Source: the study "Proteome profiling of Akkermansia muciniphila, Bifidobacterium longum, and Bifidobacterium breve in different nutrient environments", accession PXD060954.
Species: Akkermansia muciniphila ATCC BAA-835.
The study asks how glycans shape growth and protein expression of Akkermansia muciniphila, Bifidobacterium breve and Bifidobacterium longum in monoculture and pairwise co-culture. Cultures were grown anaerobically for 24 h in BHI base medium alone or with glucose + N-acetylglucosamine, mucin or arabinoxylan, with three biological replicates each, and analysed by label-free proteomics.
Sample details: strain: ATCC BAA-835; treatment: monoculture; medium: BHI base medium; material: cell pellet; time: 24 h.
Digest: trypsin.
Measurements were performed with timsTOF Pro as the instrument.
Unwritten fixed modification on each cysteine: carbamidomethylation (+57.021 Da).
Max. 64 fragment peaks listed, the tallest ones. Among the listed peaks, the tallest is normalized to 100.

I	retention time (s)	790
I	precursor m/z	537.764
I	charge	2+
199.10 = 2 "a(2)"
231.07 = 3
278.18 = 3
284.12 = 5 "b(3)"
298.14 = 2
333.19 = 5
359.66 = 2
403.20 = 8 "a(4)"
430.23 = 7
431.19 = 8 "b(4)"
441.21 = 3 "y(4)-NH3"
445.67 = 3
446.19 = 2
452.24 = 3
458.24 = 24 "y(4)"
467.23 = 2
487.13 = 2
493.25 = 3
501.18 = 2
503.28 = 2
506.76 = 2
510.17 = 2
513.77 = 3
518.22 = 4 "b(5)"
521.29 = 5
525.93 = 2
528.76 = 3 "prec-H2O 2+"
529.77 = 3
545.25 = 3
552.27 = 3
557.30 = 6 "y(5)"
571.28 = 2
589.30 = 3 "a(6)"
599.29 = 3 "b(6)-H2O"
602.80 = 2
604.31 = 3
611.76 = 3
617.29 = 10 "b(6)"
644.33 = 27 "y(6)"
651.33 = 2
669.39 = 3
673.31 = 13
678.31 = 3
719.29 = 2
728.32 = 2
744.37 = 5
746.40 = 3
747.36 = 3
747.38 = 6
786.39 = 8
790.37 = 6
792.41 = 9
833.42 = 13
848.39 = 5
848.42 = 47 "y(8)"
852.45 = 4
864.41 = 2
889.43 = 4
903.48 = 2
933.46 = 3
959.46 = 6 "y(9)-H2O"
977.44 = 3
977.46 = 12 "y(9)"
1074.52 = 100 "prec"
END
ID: PEGFSVPEGR (near certain)
Elemental formula: C47H71N13O16; Bond coverage: 6 of 9; Protein match: Nucleotidyl transferase domain-containing protein (Amuc_0031, B2UL89); Organism: Akkermansia muciniphila; Precursor neutral mass: 1073.513 Da